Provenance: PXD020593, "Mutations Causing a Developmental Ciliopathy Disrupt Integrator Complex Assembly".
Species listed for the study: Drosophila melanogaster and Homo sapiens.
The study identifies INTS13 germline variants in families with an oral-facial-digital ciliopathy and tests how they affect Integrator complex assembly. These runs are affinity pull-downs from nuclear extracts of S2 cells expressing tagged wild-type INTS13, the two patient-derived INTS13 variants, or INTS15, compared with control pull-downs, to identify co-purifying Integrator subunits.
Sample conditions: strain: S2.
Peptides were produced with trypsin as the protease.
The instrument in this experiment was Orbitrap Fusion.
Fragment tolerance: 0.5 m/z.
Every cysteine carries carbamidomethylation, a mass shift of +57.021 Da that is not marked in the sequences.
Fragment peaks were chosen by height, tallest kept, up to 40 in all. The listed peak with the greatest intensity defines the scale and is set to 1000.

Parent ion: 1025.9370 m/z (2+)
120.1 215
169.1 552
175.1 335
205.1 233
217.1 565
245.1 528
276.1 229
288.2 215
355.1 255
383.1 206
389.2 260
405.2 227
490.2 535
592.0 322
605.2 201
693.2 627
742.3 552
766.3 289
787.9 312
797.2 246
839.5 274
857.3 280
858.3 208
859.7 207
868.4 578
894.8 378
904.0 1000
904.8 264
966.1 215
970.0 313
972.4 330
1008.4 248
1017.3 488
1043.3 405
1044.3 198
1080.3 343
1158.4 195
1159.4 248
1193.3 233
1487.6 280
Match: LMAGFEEDDADDHDTTLR
Estimated confidence: 0.99
Modified residues: none
Formula: C84H127N23O35S
Order not shown by the fragments: L1-M2, G4-F5, E6-D8, T16-L17
Explained peaks:
120.1 215 = imm F
169.1 552 = ?
175.1 335 = y(1)
205.1 233 = ?
217.1 565 = a(2)
245.1 528 = b(2)
276.1 229 = ?
288.2 215 = y(2) or a(3)
355.1 255 = b(4)-H2O
383.1 206 = ?
389.2 260 = y(3)
405.2 227 = ?
490.2 535 = y(4)
592.0 322 = ?
605.2 201 = y(5)
693.2 627 = ?
742.3 552 = y(6)
766.3 289 = y(13)++
787.9 312 = ?
797.2 246 = ?
839.5 274 = ?
857.3 280 = y(7)
858.3 208 = ?
859.7 207 = ?
868.4 578 = y(15)++
894.8 378 = ?
904.0 1000 = y(16)++
904.8 264 = ?
966.1 215 = ?
970.0 313 = ?
972.4 330 = y(8)
1008.4 248 = b(9)
1017.3 488 = prec-H2O++
1043.3 405 = y(9)
1044.3 198 = y(9) 13C
1080.3 343 = ?
1158.4 195 = y(10)
1159.4 248 = ?
1193.3 233 = ?
1487.6 280 = ?